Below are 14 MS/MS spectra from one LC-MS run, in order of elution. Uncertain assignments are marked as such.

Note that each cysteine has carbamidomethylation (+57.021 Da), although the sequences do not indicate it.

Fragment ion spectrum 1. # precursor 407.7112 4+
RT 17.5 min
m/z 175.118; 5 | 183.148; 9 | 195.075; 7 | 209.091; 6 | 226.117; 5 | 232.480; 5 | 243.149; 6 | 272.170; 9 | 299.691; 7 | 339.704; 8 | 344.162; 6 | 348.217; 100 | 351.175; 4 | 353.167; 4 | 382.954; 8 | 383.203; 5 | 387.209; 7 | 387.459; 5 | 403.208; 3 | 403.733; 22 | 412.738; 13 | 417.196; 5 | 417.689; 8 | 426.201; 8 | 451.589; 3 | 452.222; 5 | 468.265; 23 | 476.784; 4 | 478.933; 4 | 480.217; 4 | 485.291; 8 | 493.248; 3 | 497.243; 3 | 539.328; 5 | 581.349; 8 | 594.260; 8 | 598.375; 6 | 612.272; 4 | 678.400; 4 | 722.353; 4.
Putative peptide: EM(ox)RENKEPIGRPR 99%
Labelled peaks:
m/z 175.118; 5 [y1] | 183.148; 9 [none] | 195.075; 7 [none] | 209.091; 6 [none] | 226.117; 5 [none] | 232.480; 5 [y6 3+] | 243.149; 6 [y4 2+] | 272.170; 9 [y2] | 299.691; 7 [y5 2+] | 339.704; 8 [y6-NH3 2+] | 344.162; 6 [none] | 348.217; 100 [y6 2+] | 351.175; 4 [none] | 353.167; 4 [none] | 382.954; 8 [none] | 383.203; 5 [none] | 387.209; 7 [none] | 387.459; 5 [none] | 403.208; 3 [p-H2O 4+] | 403.733; 22 [y7-H2O 2+] | 412.738; 13 [y7 2+] | 417.196; 5 [none] | 417.689; 8 [none] | 426.201; 8 [none] | 451.589; 3 [none] | 452.222; 5 [none] | 468.265; 23 [y4-NH3] | 476.784; 4 [y8 2+] | 478.933; 4 [none] | 480.217; 4 [none] | 485.291; 8 [y4] | 493.248; 3 [none] | 497.243; 3 [none] | 539.328; 5 [none] | 581.349; 8 [y5-NH3] | 594.260; 8 [none] | 598.375; 6 [y5] | 612.272; 4 [b5-CH4SO] | 678.400; 4 [y6-NH3] | 722.353; 4 [none].

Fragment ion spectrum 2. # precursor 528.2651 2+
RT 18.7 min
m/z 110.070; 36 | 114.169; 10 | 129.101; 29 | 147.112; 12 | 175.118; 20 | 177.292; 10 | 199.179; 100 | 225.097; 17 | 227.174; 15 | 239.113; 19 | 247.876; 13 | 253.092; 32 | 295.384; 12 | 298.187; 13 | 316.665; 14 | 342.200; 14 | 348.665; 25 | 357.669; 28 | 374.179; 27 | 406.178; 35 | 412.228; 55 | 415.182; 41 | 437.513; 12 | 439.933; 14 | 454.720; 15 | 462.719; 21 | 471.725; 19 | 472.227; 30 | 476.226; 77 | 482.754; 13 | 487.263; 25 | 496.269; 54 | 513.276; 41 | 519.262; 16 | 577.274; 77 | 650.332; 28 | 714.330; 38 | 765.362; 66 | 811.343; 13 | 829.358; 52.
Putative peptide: IIDHTPM(ox)GR 99%
Labelled peaks:
m/z 110.070; 36 [Imm-H] | 114.169; 10 [none] | 129.101; 29 [none] | 147.112; 12 [none] | 175.118; 20 [y1] | 177.292; 10 [none] | 199.179; 100 [a2] | 225.097; 17 [internal DH-CO] | 227.174; 15 [b2] | 239.113; 19 [internal HT] | 247.876; 13 [none] | 253.092; 32 [internal DH] | 295.384; 12 [none] | 298.187; 13 [none] | 316.665; 14 [none] | 342.200; 14 [b3] | 348.665; 25 [y6-H2O 2+] | 357.669; 28 [y6 2+] | 374.179; 27 [none] | 406.178; 35 [y7-H2O 2+] | 412.228; 55 [y4-CH4SO] | 415.182; 41 [y7 2+] | 437.513; 12 [none] | 439.933; 14 [none] | 454.720; 15 [none] | 462.719; 21 [y8-H2O 2+] | 471.725; 19 [y8 2+] | 472.227; 30 [none] | 476.226; 77 [y4] | 482.754; 13 [none] | 487.263; 25 [none] | 496.269; 54 [p-CH4SO 2+] | 513.276; 41 [y5-CH4SO] | 519.262; 16 [p-H2O 2+] | 577.274; 77 [y5] | 650.332; 28 [y6-CH4SO] | 714.330; 38 [y6] | 765.362; 66 [y7-CH4SO] | 811.343; 13 [y7-H2O] | 829.358; 52 [y7].

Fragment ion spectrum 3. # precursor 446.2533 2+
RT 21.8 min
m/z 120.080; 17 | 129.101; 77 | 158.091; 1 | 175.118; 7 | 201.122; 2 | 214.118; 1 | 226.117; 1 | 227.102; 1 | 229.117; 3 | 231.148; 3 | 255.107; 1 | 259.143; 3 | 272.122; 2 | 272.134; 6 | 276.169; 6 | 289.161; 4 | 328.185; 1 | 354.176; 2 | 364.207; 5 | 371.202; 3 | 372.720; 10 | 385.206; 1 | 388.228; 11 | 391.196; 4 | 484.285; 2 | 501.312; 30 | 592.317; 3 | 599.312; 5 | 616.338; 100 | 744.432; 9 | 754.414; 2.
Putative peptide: FKDIVNR 99%
Labelled peaks:
m/z 120.080; 17 [Imm-F] | 129.101; 77 [none] | 158.091; 1 [y1-NH3] | 175.118; 7 [y1] | 201.122; 2 [internal DI-CO] | 214.118; 1 [internal VN] | 226.117; 1 [none] | 227.102; 1 [none] | 229.117; 3 [internal DI] | 231.148; 3 [none] | 255.107; 1 [none] | 259.143; 3 [b2-NH3] | 272.122; 2 [none] | 272.134; 6 [y2-NH3] | 276.169; 6 [b2] | 289.161; 4 [y2] | 328.185; 1 [internal DIV] | 354.176; 2 [none] | 364.207; 5 [y6-NH3 2+] | 371.202; 3 [y3-NH3] | 372.720; 10 [y6 2+] | 385.206; 1 [none] | 388.228; 11 [y3] | 391.196; 4 [b3] | 484.285; 2 [y4-NH3] | 501.312; 30 [y4] | 592.317; 3 [none] | 599.312; 5 [y5-NH3] | 616.338; 100 [y5] | 744.432; 9 [y6] | 754.414; 2 [none].

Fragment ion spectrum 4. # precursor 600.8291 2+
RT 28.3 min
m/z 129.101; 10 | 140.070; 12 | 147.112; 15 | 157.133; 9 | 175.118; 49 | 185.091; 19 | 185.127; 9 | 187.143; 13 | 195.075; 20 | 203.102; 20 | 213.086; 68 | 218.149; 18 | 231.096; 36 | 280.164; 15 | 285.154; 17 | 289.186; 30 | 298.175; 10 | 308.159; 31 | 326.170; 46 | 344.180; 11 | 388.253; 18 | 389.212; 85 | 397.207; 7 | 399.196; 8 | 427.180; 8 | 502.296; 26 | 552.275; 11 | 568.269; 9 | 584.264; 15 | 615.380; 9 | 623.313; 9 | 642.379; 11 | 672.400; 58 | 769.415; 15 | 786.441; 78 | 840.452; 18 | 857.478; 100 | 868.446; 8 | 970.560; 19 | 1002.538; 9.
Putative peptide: ETIANGLNVAAK 99%
Labelled peaks:
m/z 129.101; 10 [y1-H2O] | 140.070; 12 [none] | 147.112; 15 [y1] | 157.133; 9 [internal IA-CO] | 175.118; 49 [none] | 185.091; 19 [none] | 185.127; 9 [internal IA] | 187.143; 13 [none] | 195.075; 20 [none] | 203.102; 20 [a2] | 213.086; 68 [b2-H2O] | 218.149; 18 [y2] | 231.096; 36 [b2] | 280.164; 15 [none] | 285.154; 17 [internal NGL] | 289.186; 30 [y3] | 298.175; 10 [none] | 308.159; 31 [none] | 326.170; 46 [b3-H2O] | 344.180; 11 [b3] | 388.253; 18 [y4] | 389.212; 85 [none] | 397.207; 7 [b4-H2O] | 399.196; 8 [internal NGLN] | 427.180; 8 [none] | 502.296; 26 [y5] | 552.275; 11 [none] | 568.269; 9 [b6-H2O] | 584.264; 15 [none] | 615.380; 9 [y6] | 623.313; 9 [none] | 642.379; 11 [none] | 672.400; 58 [y7] | 769.415; 15 [y8-NH3] | 786.441; 78 [y8] | 840.452; 18 [y9-NH3] | 857.478; 100 [y9] | 868.446; 8 [none] | 970.560; 19 [y10] | 1002.538; 9 [none].

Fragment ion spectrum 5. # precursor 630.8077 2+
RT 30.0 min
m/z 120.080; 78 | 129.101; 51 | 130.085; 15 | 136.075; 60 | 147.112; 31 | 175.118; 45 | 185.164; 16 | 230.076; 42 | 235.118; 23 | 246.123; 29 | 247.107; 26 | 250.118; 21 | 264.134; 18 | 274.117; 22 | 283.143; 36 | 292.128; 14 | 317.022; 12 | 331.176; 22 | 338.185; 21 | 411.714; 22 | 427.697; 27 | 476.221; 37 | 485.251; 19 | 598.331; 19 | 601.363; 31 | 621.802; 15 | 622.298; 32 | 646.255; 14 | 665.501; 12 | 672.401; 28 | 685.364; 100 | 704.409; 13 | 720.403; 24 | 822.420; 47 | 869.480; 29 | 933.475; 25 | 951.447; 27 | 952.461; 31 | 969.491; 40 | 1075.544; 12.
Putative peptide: QYFHSLYFR 99%
Labelled peaks:
m/z 120.080; 78 [Imm-F] | 129.101; 51 [none] | 130.085; 15 [none] | 136.075; 60 [Imm-Y] | 147.112; 31 [none] | 175.118; 45 [y1] | 185.164; 16 [none] | 230.076; 42 [none] | 235.118; 23 [none] | 246.123; 29 [none] | 247.107; 26 [none] | 250.118; 21 [none] | 264.134; 18 [a2] | 274.117; 22 [b2-H2O] | 283.143; 36 [none] | 292.128; 14 [b2] | 317.022; 12 [none] | 331.176; 22 [none] | 338.185; 21 [none] | 411.714; 22 [y6 2+] | 427.697; 27 [none] | 476.221; 37 [none] | 485.251; 19 [y3] | 598.331; 19 [y4] | 601.363; 31 [none] | 621.802; 15 [p-H2O 2+] | 622.298; 32 [p-NH3 2+] | 646.255; 14 [b5-NH3] | 665.501; 12 [none] | 672.401; 28 [none] | 685.364; 100 [y5] | 704.409; 13 [none] | 720.403; 24 [none] | 822.420; 47 [y6] | 869.480; 29 [none] | 933.475; 25 [none] | 951.447; 27 [none] | 952.461; 31 [y7-NH3] | 969.491; 40 [y7] | 1075.544; 12 [none].

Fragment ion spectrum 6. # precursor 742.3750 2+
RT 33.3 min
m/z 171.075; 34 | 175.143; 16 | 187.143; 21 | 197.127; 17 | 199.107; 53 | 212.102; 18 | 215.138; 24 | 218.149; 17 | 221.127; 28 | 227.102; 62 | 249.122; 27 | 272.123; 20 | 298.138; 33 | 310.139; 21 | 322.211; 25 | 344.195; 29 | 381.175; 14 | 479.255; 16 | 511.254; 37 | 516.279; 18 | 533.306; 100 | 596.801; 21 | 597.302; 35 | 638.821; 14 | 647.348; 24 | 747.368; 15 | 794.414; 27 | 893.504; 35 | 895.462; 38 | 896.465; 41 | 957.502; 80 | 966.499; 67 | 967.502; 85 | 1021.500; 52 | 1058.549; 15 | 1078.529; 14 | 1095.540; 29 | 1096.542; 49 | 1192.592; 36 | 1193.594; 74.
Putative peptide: LTFTPIM(ox)M(ox)EAVAK 90%
Labelled peaks:
m/z 171.075; 34 [none] | 175.143; 16 [none] | 187.143; 21 [a2] | 197.127; 17 [b2-H2O] | 199.107; 53 [none] | 212.102; 18 [none] | 215.138; 24 [b2] | 218.149; 17 [y2] | 221.127; 28 [none] | 227.102; 62 [none] | 249.122; 27 [none] | 272.123; 20 [none] | 298.138; 33 [none] | 310.139; 21 [none] | 322.211; 25 [none] | 344.195; 29 [b3-H2O] | 381.175; 14 [none] | 479.255; 16 [y9-CH4SO 2+] | 511.254; 37 [y9 2+] | 516.279; 18 [none] | 533.306; 100 [none] | 596.801; 21 [none] | 597.302; 35 [none] | 638.821; 14 [none] | 647.348; 24 [none] | 747.368; 15 [y7-CH4SO] | 794.414; 27 [none] | 893.504; 35 [none] | 895.462; 38 [none] | 896.465; 41 [none] | 957.502; 80 [y9-CH4SO] | 966.499; 67 [none] | 967.502; 85 [none] | 1021.500; 52 [y9] | 1058.549; 15 [y10-CH4SO] | 1078.529; 14 [none] | 1095.540; 29 [none] | 1096.542; 49 [none] | 1192.592; 36 [none] | 1193.594; 74 [none].

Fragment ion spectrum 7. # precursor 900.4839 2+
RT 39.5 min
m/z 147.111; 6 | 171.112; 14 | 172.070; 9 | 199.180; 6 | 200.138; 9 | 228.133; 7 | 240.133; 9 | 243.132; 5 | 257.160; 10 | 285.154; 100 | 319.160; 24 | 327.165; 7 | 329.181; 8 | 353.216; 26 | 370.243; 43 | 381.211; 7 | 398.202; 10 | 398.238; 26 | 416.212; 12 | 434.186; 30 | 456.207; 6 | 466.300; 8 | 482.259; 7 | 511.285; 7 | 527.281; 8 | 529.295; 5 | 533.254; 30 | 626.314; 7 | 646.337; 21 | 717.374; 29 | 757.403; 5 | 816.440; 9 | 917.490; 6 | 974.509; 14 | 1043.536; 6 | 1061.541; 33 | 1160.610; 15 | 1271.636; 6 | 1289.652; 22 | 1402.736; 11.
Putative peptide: IGNIIEVSGTVAIVDGDK 99%
Labelled peaks:
m/z 147.111; 6 [y1] | 171.112; 14 [b2] | 172.070; 9 [internal GN] | 199.180; 6 [none] | 200.138; 9 [internal NI-CO] | 228.133; 7 [internal NI] | 240.133; 9 [none] | 243.132; 5 [internal IE] | 257.160; 10 [a3] | 285.154; 100 [b3] | 319.160; 24 [y3] | 327.165; 7 [none] | 329.181; 8 [internal GTVA] | 353.216; 26 [none] | 370.243; 43 [a4] | 381.211; 7 [b4-NH3] | 398.202; 10 [none] | 398.238; 26 [b4] | 416.212; 12 [none] | 434.186; 30 [y4] | 456.207; 6 [none] | 466.300; 8 [none] | 482.259; 7 [none] | 511.285; 7 [none] | 527.281; 8 [none] | 529.295; 5 [none] | 533.254; 30 [y5] | 626.314; 7 [none] | 646.337; 21 [y6] | 717.374; 29 [y7] | 757.403; 5 [none] | 816.440; 9 [y8] | 917.490; 6 [y9] | 974.509; 14 [y10] | 1043.536; 6 [y11-H2O] | 1061.541; 33 [y11] | 1160.610; 15 [y12] | 1271.636; 6 [y13-H2O] | 1289.652; 22 [y13] | 1402.736; 11 [y14].

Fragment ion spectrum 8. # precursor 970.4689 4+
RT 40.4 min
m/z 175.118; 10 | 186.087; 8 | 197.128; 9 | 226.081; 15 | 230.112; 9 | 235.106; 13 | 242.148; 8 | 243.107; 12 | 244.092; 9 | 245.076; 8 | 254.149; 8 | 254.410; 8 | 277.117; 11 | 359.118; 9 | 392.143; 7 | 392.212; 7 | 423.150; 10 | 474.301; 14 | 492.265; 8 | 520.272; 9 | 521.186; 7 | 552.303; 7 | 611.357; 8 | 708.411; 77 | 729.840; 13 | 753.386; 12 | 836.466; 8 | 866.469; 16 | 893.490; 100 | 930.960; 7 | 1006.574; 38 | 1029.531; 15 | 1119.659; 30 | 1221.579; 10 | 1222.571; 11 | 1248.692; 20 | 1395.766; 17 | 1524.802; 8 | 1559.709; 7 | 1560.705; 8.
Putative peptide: TDKHGTILYANEDFIDVSGYDEFELIGQPHSIVR 90%
Labelled peaks:
m/z 175.118; 10 [y1] | 186.087; 8 [internal AN] | 197.128; 9 [none] | 226.081; 15 [internal NE-H2O] | 230.112; 9 [none] | 235.106; 13 [internal YA] | 242.148; 8 [none] | 243.107; 12 [none] | 244.092; 9 [internal NE] | 245.076; 8 [internal ED] | 254.149; 8 [none] | 254.410; 8 [none] | 277.117; 11 [internal EF] | 359.118; 9 [internal NED] | 392.143; 7 [internal EDF] | 392.212; 7 [none] | 423.150; 10 [internal SGYD] | 474.301; 14 [y4] | 492.265; 8 [none] | 520.272; 9 [none] | 521.186; 7 [internal DEFE] | 552.303; 7 [none] | 611.357; 8 [y5] | 708.411; 77 [y6] | 729.840; 13 [b13 2+] | 753.386; 12 [b7] | 836.466; 8 [y7] | 866.469; 16 [b8] | 893.490; 100 [y8] | 930.960; 7 [none] | 1006.574; 38 [y9] | 1029.531; 15 [b9] | 1119.659; 30 [y10] | 1221.579; 10 [none] | 1222.571; 11 [none] | 1248.692; 20 [y11] | 1395.766; 17 [y12] | 1524.802; 8 [y13] | 1559.709; 7 [none] | 1560.705; 8 [none].

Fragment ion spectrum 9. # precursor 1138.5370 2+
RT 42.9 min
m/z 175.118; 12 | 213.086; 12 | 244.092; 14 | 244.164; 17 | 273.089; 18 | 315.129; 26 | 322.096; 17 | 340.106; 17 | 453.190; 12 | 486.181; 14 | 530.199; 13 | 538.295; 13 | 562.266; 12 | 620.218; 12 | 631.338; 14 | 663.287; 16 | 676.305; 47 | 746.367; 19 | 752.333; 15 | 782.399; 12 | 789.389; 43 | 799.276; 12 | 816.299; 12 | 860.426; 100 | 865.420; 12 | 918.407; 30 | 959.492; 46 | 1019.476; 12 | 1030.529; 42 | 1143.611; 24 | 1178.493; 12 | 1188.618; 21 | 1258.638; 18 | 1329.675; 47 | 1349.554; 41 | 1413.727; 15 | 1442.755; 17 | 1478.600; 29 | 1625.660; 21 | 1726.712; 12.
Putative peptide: ANEIMELQSQISWDLNQEK 60%
Labelled peaks:
m/z 175.118; 12 [none] | 213.086; 12 [none] | 244.092; 14 [none] | 244.164; 17 [none] | 273.089; 18 [none] | 315.129; 26 [b3] | 322.096; 17 [none] | 340.106; 17 [none] | 453.190; 12 [none] | 486.181; 14 [none] | 530.199; 13 [none] | 538.295; 13 [none] | 562.266; 12 [none] | 620.218; 12 [none] | 631.338; 14 [y5] | 663.287; 16 [none] | 676.305; 47 [none] | 746.367; 19 [y6] | 752.333; 15 [none] | 782.399; 12 [none] | 789.389; 43 [none] | 799.276; 12 [none] | 816.299; 12 [none] | 860.426; 100 [none] | 865.420; 12 [none] | 918.407; 30 [none] | 959.492; 46 [none] | 1019.476; 12 [y8] | 1030.529; 42 [none] | 1143.611; 24 [none] | 1178.493; 12 [none] | 1188.618; 21 [none] | 1258.638; 18 [none] | 1329.675; 47 [none] | 1349.554; 41 [none] | 1413.727; 15 [none] | 1442.755; 17 [none] | 1478.600; 29 [none] | 1625.660; 21 [none] | 1726.712; 12 [none].

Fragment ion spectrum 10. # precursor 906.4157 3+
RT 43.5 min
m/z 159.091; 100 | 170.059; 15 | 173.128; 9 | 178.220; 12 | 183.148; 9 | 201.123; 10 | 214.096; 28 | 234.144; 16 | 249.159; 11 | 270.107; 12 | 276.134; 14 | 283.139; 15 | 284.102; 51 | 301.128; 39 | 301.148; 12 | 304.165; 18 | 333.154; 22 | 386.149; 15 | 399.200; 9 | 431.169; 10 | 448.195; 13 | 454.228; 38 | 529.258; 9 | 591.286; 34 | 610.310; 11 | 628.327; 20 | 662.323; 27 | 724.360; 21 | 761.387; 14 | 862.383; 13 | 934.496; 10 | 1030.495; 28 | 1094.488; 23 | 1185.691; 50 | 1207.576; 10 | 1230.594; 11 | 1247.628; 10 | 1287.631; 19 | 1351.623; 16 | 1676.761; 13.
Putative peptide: WNFQGFVVSDWGSIGEM(ox)VAHGYSK 90%
Labelled peaks:
m/z 159.091; 100 [Imm-W] | 170.059; 15 [none] | 173.128; 9 [internal SI-CO] | 178.220; 12 [none] | 183.148; 9 [none] | 201.123; 10 [internal SI] | 214.096; 28 [none] | 234.144; 16 [y2] | 249.159; 11 [none] | 270.107; 12 [none] | 276.134; 14 [internal FQ] | 283.139; 15 [none] | 284.102; 51 [b2-NH3] | 301.128; 39 [b2] | 301.148; 12 [none] | 304.165; 18 [internal GFV] | 333.154; 22 [internal FQG] | 386.149; 15 [none] | 399.200; 9 [none] | 431.169; 10 [b3-NH3] | 448.195; 13 [b3] | 454.228; 38 [y4] | 529.258; 9 [none] | 591.286; 34 [y5] | 610.310; 11 [none] | 628.327; 20 [none] | 662.323; 27 [y6] | 724.360; 21 [none] | 761.387; 14 [y7] | 862.383; 13 [b7-NH3] | 934.496; 10 [none] | 1030.495; 28 [y10-CH4SO] | 1094.488; 23 [y10] | 1185.691; 50 [none] | 1207.576; 10 [y11] | 1230.594; 11 [none] | 1247.628; 10 [none] | 1287.631; 19 [y13-CH4SO] | 1351.623; 16 [y13] | 1676.761; 13 [none].

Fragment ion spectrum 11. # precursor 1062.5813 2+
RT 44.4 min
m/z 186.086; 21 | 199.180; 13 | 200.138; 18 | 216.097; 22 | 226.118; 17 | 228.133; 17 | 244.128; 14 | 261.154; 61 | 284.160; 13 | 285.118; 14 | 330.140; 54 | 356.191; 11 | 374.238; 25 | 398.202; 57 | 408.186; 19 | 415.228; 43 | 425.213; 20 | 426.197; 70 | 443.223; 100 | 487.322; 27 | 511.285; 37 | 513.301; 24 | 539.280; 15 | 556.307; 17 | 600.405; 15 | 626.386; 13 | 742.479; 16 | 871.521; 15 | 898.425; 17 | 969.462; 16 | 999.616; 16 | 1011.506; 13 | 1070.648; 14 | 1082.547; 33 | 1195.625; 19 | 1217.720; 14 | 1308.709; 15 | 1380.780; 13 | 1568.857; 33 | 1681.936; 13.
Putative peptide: SGANLISTYFAKEAAILLNK 99%
Labelled peaks:
m/z 186.086; 21 [internal AN] | 199.180; 13 [none] | 200.138; 18 [internal AK] | 216.097; 22 [b3] | 226.118; 17 [none] | 228.133; 17 [internal NL] | 244.128; 14 [y2-NH3] | 261.154; 61 [y2] | 284.160; 13 [none] | 285.118; 14 [none] | 330.140; 54 [b4] | 356.191; 11 [internal GANL] | 374.238; 25 [y3] | 398.202; 57 [none] | 408.186; 19 [none] | 415.228; 43 [a5] | 425.213; 20 [b5-H2O] | 426.197; 70 [b5-NH3] | 443.223; 100 [b5] | 487.322; 27 [y4] | 511.285; 37 [none] | 513.301; 24 [none] | 539.280; 15 [b6-NH3] | 556.307; 17 [b6] | 600.405; 15 [y5] | 626.386; 13 [none] | 742.479; 16 [y7] | 871.521; 15 [y8] | 898.425; 17 [none] | 969.462; 16 [none] | 999.616; 16 [y9] | 1011.506; 13 [none] | 1070.648; 14 [y10] | 1082.547; 33 [none] | 1195.625; 19 [none] | 1217.720; 14 [y11] | 1308.709; 15 [none] | 1380.780; 13 [y12] | 1568.857; 33 [y14] | 1681.936; 13 [y15].

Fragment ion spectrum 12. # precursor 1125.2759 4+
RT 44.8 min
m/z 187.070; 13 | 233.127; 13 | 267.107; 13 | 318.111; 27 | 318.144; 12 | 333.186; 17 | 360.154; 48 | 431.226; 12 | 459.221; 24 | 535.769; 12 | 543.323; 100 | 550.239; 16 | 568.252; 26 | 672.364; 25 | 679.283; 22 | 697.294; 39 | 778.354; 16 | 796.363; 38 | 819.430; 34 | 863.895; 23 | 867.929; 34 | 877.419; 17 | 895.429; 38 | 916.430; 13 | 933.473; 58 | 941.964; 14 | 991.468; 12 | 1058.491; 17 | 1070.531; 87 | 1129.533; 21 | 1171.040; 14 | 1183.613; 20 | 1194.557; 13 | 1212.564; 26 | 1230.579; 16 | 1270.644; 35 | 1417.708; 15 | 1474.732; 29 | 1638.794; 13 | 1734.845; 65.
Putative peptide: EGMIHEVVYATHPFDVVGWDGYNFPYGFSIHNFEPITGR 99%
Labelled peaks:
m/z 187.070; 13 [b2] | 233.127; 13 [none] | 267.107; 13 [internal HE] | 318.111; 27 [b3] | 318.144; 12 [internal PYG] | 333.186; 17 [y3] | 360.154; 48 [internal PFD] | 431.226; 12 [none] | 459.221; 24 [internal PFDV] | 535.769; 12 [y9 2+] | 543.323; 100 [y5] | 550.239; 16 [b5-H2O] | 568.252; 26 [b5] | 672.364; 25 [y6] | 679.283; 22 [b6-H2O] | 697.294; 39 [b6] | 778.354; 16 [b7-H2O] | 796.363; 38 [b7] | 819.430; 34 [y7] | 863.895; 23 [b15 2+] | 867.929; 34 [y15 2+] | 877.419; 17 [b8-H2O] | 895.429; 38 [b8] | 916.430; 13 [none] | 933.473; 58 [y8] | 941.964; 14 [none] | 991.468; 12 [b18 2+] | 1058.491; 17 [b9] | 1070.531; 87 [y9] | 1129.533; 21 [b10] | 1171.040; 14 [none] | 1183.613; 20 [y10] | 1194.557; 13 [none] | 1212.564; 26 [b11-H2O] | 1230.579; 16 [b11] | 1270.644; 35 [y11] | 1417.708; 15 [y12] | 1474.732; 29 [y13] | 1638.794; 13 [none] | 1734.845; 65 [y15].

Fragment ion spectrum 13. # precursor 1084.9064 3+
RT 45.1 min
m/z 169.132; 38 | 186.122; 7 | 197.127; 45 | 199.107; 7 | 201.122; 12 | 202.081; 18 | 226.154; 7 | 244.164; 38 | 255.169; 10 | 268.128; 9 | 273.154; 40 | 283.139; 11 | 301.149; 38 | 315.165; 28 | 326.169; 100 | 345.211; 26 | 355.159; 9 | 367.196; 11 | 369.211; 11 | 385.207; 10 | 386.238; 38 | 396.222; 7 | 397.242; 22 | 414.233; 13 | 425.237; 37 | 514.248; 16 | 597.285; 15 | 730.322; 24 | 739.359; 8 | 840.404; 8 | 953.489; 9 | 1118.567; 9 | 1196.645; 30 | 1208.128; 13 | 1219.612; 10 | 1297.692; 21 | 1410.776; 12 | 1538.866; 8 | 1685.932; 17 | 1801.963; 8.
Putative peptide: LSGGVPVEVPTSVETDFKITPEQLEAAITPK 90%
Labelled peaks:
m/z 169.132; 38 [none] | 186.122; 7 [none] | 197.127; 45 [none] | 199.107; 7 [none] | 201.122; 12 [b2] | 202.081; 18 [internal SGG] | 226.154; 7 [y2-H2O] | 244.164; 38 [y2] | 255.169; 10 [none] | 268.128; 9 [none] | 273.154; 40 [none] | 283.139; 11 [none] | 301.149; 38 [internal SGGV] | 315.165; 28 [b4] | 326.169; 100 [internal PVE] | 345.211; 26 [y3] | 355.159; 9 [internal PEQ] | 367.196; 11 [none] | 369.211; 11 [none] | 385.207; 10 [internal VPTS] | 386.238; 38 [a5] | 396.222; 7 [b5-H2O] | 397.242; 22 [none] | 414.233; 13 [b5] | 425.237; 37 [internal VPVE] | 514.248; 16 [internal PTSVE] | 597.285; 15 [internal PEQLE] | 730.322; 24 [none] | 739.359; 8 [none] | 840.404; 8 [none] | 953.489; 9 [none] | 1118.567; 9 [none] | 1196.645; 30 [y11] | 1208.128; 13 [y22 2+] | 1219.612; 10 [none] | 1297.692; 21 [y12] | 1410.776; 12 [y13] | 1538.866; 8 [y14] | 1685.932; 17 [y15] | 1801.963; 8 [none].

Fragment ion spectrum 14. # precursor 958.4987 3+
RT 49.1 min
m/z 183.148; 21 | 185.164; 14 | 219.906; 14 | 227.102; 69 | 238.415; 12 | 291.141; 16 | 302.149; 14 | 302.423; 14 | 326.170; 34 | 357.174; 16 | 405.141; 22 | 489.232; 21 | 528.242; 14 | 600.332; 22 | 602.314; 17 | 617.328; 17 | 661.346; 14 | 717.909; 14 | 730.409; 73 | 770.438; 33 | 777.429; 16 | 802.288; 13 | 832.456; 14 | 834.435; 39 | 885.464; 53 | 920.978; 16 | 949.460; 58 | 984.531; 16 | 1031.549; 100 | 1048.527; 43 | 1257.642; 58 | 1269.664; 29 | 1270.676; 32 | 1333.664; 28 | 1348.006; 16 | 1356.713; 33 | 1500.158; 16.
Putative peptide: KPIYDIPGFPEVLAGDLVDGLM(ox)EQIK 90%
Labelled peaks:
m/z 183.148; 21 [none] | 185.164; 14 [none] | 219.906; 14 [none] | 227.102; 69 [internal PE] | 238.415; 12 [none] | 291.141; 16 [none] | 302.149; 14 [internal PGF] | 302.423; 14 [none] | 326.170; 34 [internal DIP] | 357.174; 16 [internal LAGD] | 405.141; 22 [internal M(ox)EQ] | 489.232; 21 [internal PIYD] | 528.242; 14 [internal PGFPE] | 600.332; 22 [y5-CH4SO] | 602.314; 17 [internal PIYDI] | 617.328; 17 [b5] | 661.346; 14 [none] | 717.909; 14 [none] | 730.409; 73 [b6] | 770.438; 33 [y7-CH4SO] | 777.429; 16 [none] | 802.288; 13 [none] | 832.456; 14 [none] | 834.435; 39 [y7] | 885.464; 53 [y8-CH4SO] | 920.978; 16 [none] | 949.460; 58 [y8] | 984.531; 16 [y9-CH4SO] | 1031.549; 100 [b9] | 1048.527; 43 [y9] | 1257.642; 58 [b11] | 1269.664; 29 [y12-CH4SO] | 1270.676; 32 [y12-CH4SO iso1] | 1333.664; 28 [y12] | 1348.006; 16 [none] | 1356.713; 33 [b12] | 1500.158; 16 [none].

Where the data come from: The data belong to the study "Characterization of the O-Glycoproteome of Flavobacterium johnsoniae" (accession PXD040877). Sample organism: Flavobacterium johnsoniae UW101. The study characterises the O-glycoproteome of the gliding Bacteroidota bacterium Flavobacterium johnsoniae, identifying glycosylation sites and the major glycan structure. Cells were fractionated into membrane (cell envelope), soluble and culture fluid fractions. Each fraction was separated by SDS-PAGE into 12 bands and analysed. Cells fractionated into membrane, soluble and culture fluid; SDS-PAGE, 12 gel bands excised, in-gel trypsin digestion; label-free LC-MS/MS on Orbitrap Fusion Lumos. The sample: strain: UW101; material: soluble fraction; extract: SDS-PAGE gel bands, trypsin digest. The peptides come from proteins digested with trypsin. The peptides were measured on Orbitrap Fusion Lumos.